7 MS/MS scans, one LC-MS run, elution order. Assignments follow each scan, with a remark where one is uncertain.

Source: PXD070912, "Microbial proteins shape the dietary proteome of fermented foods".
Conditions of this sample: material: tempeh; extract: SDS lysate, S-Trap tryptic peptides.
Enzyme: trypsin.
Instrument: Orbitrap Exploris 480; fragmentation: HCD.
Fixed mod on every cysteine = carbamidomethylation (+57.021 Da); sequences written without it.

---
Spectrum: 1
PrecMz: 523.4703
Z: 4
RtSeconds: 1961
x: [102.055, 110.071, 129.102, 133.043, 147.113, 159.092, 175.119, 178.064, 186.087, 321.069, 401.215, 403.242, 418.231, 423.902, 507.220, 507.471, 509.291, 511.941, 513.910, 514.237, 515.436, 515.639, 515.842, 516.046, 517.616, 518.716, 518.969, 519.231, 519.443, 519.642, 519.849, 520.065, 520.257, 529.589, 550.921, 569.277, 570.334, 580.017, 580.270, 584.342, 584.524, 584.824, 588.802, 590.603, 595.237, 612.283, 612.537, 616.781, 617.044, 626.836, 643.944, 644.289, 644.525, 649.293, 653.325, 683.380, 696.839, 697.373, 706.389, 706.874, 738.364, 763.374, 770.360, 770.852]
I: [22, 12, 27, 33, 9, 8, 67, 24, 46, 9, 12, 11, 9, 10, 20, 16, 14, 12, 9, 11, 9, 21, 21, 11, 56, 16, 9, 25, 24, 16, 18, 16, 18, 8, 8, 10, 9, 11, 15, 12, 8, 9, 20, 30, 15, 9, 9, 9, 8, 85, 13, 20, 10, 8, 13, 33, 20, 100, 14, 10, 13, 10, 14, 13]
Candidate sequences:
  CCTEM(ox)SELRSPKCQCK picked at isotope +1	99%
Identified fragments: {"immonium E": 102.06, "y1-18": 129.10, "a1": 133.04, "y1": 147.11, "b2": 321.07, "precursor-64^4": 507.22, "precursor-64^4+i": 507.47, "y12^3": 513.91, "precursor-18^4": 518.72, "precursor-17^4": 518.97, "y9^2": 588.80, "y14^3": 590.60, "y4": 595.24, "y15^3": 643.94, "y10^2": 653.33, "y11^2": 696.84, "y12-64^2": 738.36, "y12^2": 770.36}

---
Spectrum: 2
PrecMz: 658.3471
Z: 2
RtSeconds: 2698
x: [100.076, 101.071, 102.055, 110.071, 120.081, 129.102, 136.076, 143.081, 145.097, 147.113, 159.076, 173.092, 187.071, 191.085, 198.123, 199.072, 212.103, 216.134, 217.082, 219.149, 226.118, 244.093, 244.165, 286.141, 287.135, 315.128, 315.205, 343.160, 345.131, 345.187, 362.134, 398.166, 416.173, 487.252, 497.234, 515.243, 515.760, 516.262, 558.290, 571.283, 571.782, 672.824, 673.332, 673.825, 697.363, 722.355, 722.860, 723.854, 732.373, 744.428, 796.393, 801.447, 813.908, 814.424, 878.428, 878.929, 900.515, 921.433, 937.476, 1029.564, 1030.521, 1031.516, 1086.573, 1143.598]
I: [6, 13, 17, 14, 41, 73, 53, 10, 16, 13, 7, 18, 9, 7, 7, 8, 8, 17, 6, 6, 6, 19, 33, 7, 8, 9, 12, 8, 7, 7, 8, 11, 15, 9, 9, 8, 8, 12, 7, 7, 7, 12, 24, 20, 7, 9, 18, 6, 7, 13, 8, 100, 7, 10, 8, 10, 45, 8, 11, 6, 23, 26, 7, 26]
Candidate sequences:
  VTGGEAGAASSLAPK	40%
  another sequence or form	60%
Identified fragments: {"immonium E": 102.06, "y1-18": 129.10, "y1": 147.11, "y2": 244.17, "y3": 315.21, "a6": 487.25, "b6-18": 497.23, "b6": 515.24, "y13^2": 558.29, "y8": 744.43, "y9": 801.45}

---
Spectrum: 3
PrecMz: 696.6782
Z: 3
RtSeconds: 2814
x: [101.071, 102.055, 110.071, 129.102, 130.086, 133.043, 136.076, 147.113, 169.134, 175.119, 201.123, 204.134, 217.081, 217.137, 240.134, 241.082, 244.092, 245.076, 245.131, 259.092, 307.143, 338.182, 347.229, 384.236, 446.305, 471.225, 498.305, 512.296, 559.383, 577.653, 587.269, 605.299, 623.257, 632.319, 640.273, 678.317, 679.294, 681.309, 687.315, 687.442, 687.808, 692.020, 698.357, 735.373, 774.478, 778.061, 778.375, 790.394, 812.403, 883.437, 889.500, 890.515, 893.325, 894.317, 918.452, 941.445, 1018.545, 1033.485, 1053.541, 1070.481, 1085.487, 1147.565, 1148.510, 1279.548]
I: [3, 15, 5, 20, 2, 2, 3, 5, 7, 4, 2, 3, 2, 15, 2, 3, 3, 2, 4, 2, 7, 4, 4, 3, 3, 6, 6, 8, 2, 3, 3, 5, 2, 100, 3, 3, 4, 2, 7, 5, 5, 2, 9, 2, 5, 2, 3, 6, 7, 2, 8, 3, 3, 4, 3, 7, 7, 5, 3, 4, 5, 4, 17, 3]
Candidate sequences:
  RNLQGENEEEDSGAIVTVK	99%
Identified fragments: {"immonium Q": 101.07, "immonium E": 102.06, "y1-18": 129.10, "y1-17": 130.09, "y1": 147.11, "y3": 347.23, "b3": 384.24, "b8^2": 471.23, "b4": 512.30, "y5": 559.38, "y7": 687.44, "b6": 698.36, "y8": 774.48, "b7": 812.40, "y9": 889.50, "b8": 941.45, "y10": 1018.55, "b9": 1070.48}

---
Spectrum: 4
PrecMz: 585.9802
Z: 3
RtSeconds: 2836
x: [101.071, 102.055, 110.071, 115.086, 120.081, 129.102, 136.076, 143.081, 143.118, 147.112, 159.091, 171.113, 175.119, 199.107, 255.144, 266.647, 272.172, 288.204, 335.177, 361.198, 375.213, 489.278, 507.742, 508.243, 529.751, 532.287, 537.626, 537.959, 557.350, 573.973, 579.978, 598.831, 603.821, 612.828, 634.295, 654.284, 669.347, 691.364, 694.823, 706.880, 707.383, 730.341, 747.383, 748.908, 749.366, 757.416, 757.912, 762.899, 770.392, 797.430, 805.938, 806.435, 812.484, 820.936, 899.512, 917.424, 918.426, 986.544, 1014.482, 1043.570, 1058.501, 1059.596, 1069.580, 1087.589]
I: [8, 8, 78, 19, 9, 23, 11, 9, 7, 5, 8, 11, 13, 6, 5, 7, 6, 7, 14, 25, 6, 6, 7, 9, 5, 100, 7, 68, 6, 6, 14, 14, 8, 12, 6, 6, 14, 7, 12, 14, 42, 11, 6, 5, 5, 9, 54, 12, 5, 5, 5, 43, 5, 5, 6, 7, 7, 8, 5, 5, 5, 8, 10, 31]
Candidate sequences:
  FARPILGGSSTHPYPR	99%
Identified fragments: {"immonium H": 110.07, "immonium F": 120.08, "immonium Y": 136.08, "internal-LG-28": 143.12, "internal-LG": 171.11, "y1": 175.12, "y2-17": 255.14, "y4^2": 266.65, "y2": 272.17, "y5^2": 335.18, "b3": 375.21, "y10^2": 529.75, "y4": 532.29, "precursor-18^3": 579.98, "b12-18^2": 603.82, "b12^2": 612.83, "y5": 669.35, "y13^2": 691.36, "y6": 770.39, "b8": 812.48, "b9": 899.51, "b10": 986.54, "y10": 1058.50, "a11": 1059.60, "b11-18": 1069.58, "b11": 1087.59}

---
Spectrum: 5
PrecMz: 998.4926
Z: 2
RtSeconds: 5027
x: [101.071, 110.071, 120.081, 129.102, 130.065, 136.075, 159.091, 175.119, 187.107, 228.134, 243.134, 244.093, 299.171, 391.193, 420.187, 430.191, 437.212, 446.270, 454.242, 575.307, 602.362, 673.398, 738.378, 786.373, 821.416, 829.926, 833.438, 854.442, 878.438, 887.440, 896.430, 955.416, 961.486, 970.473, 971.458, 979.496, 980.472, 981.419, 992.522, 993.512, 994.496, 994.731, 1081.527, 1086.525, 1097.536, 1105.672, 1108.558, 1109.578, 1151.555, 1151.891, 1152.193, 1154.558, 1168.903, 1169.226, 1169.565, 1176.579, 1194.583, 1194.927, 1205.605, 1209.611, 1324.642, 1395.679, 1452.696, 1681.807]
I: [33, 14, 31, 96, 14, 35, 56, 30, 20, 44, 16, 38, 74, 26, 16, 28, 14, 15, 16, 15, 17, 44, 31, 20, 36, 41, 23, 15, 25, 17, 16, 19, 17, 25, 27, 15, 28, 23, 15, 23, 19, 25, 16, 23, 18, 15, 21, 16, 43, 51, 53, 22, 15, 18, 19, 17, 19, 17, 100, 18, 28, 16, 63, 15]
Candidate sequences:
  SVQDLGADTEQIYAITDR picked at isotope +1	99%
Identified fragments: {"immonium Q": 101.07, "immonium Y": 136.08, "y1": 175.12, "b2": 187.11, "internal-GAD": 244.09, "y3": 391.19, "b4": 430.19, "y5": 575.31, "y6": 738.38, "b8": 786.37, "y7-18": 833.44, "y16-17^2": 896.43, "y9": 1108.56, "y10": 1209.61, "y11": 1324.64, "y12": 1395.68, "y13": 1452.70}

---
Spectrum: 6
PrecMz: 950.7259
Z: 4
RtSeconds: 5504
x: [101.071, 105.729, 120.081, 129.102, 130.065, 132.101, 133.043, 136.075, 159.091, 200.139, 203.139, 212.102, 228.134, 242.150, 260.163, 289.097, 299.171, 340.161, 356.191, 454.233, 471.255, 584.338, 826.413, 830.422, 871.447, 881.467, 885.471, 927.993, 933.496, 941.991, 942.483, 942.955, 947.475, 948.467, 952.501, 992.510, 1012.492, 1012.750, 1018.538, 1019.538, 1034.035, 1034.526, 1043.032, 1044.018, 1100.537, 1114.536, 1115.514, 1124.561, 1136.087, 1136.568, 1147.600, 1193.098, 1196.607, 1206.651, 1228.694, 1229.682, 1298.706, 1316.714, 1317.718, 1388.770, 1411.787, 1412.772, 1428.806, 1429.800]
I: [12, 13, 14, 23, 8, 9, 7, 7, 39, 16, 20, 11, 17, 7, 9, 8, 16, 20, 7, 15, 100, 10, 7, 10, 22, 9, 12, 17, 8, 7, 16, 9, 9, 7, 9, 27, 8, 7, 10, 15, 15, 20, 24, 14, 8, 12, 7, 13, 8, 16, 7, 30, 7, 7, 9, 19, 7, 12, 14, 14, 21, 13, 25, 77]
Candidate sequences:
  LNALKPDNRIESEGGFIETWNPNNKPFQCAGVAL	90%
Identified fragments: {"immonium Q": 101.07, "immonium F": 120.08, "y1": 132.10, "immonium C(cam)": 133.04, "immonium W": 159.09, "a2": 200.14, "y2": 203.14, "b2": 228.13, "internal-CAG": 289.10, "b3": 299.17, "b16^2": 871.45, "b17^2": 927.99, "b18^2": 992.51, "b19-18^2": 1034.04, "b19-17^2": 1034.53, "b19^2": 1043.03, "b21^2": 1193.10}

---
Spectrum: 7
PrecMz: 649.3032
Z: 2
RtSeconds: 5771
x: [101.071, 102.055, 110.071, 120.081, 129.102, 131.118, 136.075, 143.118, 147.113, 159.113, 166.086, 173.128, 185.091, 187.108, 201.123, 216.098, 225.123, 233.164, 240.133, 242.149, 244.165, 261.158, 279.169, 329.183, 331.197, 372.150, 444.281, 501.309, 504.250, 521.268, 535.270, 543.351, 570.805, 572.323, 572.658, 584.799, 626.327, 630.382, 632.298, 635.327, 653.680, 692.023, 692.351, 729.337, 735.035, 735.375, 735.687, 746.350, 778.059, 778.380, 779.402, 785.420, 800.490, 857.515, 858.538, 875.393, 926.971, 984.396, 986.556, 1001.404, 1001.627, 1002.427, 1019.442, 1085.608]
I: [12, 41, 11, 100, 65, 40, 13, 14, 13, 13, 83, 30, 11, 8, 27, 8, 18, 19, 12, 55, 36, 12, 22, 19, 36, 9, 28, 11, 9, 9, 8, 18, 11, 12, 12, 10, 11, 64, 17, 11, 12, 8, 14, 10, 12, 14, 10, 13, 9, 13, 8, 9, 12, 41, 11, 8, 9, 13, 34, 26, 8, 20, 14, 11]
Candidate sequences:
  LFDQQNEGSIF	99%
Identified fragments: {"immonium Q": 101.07, "immonium E": 102.06, "immonium F": 120.08, "y1": 166.09, "a2": 233.16, "b2": 261.16, "y2": 279.17, "internal-DQQ": 372.15, "b4": 504.25, "b5": 632.30, "b6": 746.35, "b7": 875.39, "b9-17": 1002.43, "b9": 1019.44}